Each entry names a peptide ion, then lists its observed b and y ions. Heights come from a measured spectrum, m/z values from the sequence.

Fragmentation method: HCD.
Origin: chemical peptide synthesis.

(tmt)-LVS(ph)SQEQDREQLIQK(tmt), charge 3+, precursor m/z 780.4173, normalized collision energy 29
mz: 572.356, int: 999 y7(2+)
mz: 376.276, int: 759 y1
mz: 343.254, int: 729 b1
mz: 865.965, int: 569 y12(2+)
mz: 442.323, int: 450 b2
mz: 504.334, int: 430 y2
mz: 693.899, int: 330 y9(2+)
mz: 617.418, int: 320 y3
mz: 758.420, int: 280 y10(2+)
mz: 629.869, int: 160 y8(2+)
mz: 730.502, int: 140 y4
mz: 987.604, int: 120 y6
mz: 822.449, int: 110 y11(2+)
mz: 861.917, int: 110 b12(2+)
mz: 858.561, int: 80 y5
mz: 1196.540, int: 80 b8

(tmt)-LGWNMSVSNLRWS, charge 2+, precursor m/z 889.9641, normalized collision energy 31
mz: 744.403, int: 999 b11(2+)
mz: 343.254, int: 460 b1
mz: 837.443, int: 270 b12(2+)
mz: 400.276, int: 220 b2
mz: 586.355, int: 160 b3
mz: 700.398, int: 150 b4
mz: 762.389, int: 150 y6
mz: 1017.539, int: 140 b7
mz: 1436.674, int: 140 y12
mz: 831.438, int: 110 b5
mz: 948.490, int: 110 y8
mz: 1079.530, int: 110 y9
mz: 918.471, int: 100 b6
mz: 1193.573, int: 100 y10
mz: 1218.614, int: 100 b9
mz: 561.314, int: 90 y4
mz: 292.129, int: 80 y2
mz: 448.230, int: 80 y3
mz: 1104.571, int: 80 b8
mz: 1379.652, int: 60 y11

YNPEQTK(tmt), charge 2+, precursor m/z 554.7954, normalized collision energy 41
mz: 477.323, int: 999 y2
mz: 376.276, int: 829 y1
mz: 605.382, int: 809 y3
mz: 734.425, int: 549 y4
mz: 831.477, int: 390 y5
mz: 278.114, int: 190 b2

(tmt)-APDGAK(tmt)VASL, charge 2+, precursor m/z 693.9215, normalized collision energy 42
mz: 301.207, int: 999 b1
mz: 513.287, int: 859 b3
mz: 874.556, int: 420 y7
mz: 1086.636, int: 270 y9
mz: 499.805, int: 180 b6(2+)
mz: 989.583, int: 160 y8
mz: 549.340, int: 110 b7(2+)
mz: 584.858, int: 70 b8(2+)
mz: 746.497, int: 70 y5
mz: 398.260, int: 60 b2
mz: 543.821, int: 60 y9(2+)
mz: 641.346, int: 60 b5
mz: 817.534, int: 50 y6
mz: 570.308, int: 40 b4
mz: 219.134, int: 20 y2
mz: 628.374, int: 20 b9(2+)
mz: 132.102, int: 10 y1

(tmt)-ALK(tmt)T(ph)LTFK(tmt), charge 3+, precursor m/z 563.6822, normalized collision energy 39
mz: 376.276, int: 999 y1
mz: 624.392, int: 899 y3
mz: 386.278, int: 859 b3(2+)
mz: 523.344, int: 799 y2
mz: 301.207, int: 769 b1
mz: 737.476, int: 699 y4
mz: 414.291, int: 460 b2
mz: 533.327, int: 60 b5(2+)